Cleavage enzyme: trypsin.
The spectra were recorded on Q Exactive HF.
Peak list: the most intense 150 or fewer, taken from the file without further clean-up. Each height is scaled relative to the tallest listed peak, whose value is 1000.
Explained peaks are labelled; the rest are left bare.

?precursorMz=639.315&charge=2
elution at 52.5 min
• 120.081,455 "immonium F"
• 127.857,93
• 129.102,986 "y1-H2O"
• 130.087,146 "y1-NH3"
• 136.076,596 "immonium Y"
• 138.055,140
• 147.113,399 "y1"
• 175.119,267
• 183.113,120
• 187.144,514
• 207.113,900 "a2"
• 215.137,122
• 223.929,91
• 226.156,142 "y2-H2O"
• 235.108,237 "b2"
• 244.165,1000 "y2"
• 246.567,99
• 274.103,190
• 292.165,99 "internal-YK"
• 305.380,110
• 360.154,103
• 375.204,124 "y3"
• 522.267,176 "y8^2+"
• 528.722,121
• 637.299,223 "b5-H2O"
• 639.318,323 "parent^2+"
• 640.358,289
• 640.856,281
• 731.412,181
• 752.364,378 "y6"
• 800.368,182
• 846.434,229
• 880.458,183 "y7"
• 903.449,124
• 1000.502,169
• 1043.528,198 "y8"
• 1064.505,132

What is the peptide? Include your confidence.
SFYKEFTMPK
Match confidence: almost certain

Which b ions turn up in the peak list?
b2.